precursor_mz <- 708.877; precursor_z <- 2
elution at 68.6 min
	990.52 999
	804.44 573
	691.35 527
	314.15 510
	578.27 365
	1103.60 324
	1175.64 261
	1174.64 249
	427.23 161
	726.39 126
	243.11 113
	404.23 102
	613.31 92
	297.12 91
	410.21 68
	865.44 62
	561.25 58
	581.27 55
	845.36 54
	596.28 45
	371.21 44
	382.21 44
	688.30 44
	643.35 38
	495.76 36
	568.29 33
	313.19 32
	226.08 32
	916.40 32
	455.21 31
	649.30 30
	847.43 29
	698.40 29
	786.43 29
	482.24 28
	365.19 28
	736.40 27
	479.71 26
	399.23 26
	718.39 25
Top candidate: NQAIWLLC(pam)TGAR (confidence 99%)
Mods: propionamide on C8
Calculated mass: 1415.7344 Da
Explained intensity: 87%
Termini: one end was not made by the enzyme
Stretches of unproven order: N1-Q2, T9-R12
Labelled peaks:
  404.23 y4
  578.27 y5
  691.35 y6
  804.44 y7
  990.52 y8
  495.76 y8²⁺
  1103.60 y9
  1174.64 y10
  243.11 b2
  314.15 b3
  427.23 b4
  613.31 b5
  726.39 b6
  561.25 y5-NH3
  786.43 y7-H2O
  226.08 b2-NH3
  297.12 b3-NH3
  596.28 b5-NH3
  399.23 a4
  698.40 a6
  1175.64 y10 iso1

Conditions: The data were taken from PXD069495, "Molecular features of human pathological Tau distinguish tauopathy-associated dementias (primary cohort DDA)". Species sampled: Homo sapiens. The protease used was trypsin. Acquisition was done on timsTOF Pro.